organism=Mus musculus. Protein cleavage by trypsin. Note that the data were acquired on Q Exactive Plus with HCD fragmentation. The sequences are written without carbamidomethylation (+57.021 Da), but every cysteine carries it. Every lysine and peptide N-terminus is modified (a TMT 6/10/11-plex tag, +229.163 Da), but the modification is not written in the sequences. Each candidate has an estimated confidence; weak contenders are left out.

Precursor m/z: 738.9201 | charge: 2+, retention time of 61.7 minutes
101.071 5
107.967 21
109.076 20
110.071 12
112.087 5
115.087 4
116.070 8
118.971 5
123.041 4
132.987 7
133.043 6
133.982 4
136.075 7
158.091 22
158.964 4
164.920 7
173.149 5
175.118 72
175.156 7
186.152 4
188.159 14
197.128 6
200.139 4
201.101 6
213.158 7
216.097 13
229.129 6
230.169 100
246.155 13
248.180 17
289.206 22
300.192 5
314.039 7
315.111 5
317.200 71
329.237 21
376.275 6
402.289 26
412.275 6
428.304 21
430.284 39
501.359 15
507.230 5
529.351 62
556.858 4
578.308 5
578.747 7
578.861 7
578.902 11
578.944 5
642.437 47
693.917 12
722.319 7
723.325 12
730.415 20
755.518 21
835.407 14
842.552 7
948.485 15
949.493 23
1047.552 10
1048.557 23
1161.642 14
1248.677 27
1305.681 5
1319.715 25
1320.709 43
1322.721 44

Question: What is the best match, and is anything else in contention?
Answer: SIVLLSQCTAR (0.99)

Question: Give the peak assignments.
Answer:
101.071,Imm-Q
112.087,Imm-R-NH3
133.043,Imm-C(cam)
158.091,y1-NH3
175.118,y1
213.158,int(IV)
216.097,int(SQ)
229.129,y2-NH3
230.169,cleaved tag
246.155,y2
289.206,a1
317.200,b1
402.289,a2
412.275,b2-H2O
430.284,b2
501.359,a3
507.230,y4
529.351,b3
642.437,b4
722.319,y6
730.415,parent-NH3 2+
755.518,b5
835.407,y7
842.552,b6
948.485,y8
1047.552,y9

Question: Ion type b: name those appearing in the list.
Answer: b1, b2, b3, b4, b5 and b6.

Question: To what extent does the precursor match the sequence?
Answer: Calc. m/z 738.9239, error -5.2 ppm.

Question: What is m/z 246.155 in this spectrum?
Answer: m/z 246.155 is assigned as y2, that is, the last 2 residues (AR), charge 1+.